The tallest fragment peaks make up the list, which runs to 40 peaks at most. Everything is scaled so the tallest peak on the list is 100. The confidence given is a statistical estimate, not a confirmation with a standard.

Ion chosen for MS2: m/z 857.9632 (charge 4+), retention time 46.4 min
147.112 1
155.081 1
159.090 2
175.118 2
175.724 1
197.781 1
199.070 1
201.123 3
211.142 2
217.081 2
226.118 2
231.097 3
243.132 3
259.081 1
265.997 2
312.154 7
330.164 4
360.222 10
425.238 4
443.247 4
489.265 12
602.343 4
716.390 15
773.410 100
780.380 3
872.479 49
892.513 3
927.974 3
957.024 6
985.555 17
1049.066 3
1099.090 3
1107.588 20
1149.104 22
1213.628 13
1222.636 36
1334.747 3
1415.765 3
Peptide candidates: {"ESLLIGTSHGLLLVHNVESDVTELVGNIEGGVK": "90%"}
Mods: none
Formula: C150H250N40O51
Calculated monoisotopic mass: 3427.8199 Da
Cleavages seen: 15 of 32
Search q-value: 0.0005
Peaks accounted for:
mz,ion
147.112,y1
360.222,y4
489.265,y5
602.343,y6
716.390,y7
773.410,y8
872.479,y9
985.555,y10
217.081,b2
330.164,b3
443.247,b4
1334.747,b13
892.513,b17²⁺
957.024,b18²⁺
1107.588,b21²⁺
1222.636,b23²⁺
199.070,b2-H2O
312.154,b3-H2O
425.238,b4-H2O
1149.104,b22-H2O²⁺
1213.628,b23-H2O²⁺
201.123,internal-SL
231.097,internal-TE
243.132,internal-EL

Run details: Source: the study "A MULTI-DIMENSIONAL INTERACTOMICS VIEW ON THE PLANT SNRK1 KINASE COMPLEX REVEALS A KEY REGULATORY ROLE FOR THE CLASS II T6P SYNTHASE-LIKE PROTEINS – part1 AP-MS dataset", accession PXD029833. The specimen is from Arabidopsis thaliana. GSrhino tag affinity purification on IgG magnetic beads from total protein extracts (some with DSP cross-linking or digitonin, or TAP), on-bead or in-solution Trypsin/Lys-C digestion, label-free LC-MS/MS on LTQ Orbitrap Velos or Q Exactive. Proteins were subjected to digestion with trypsin.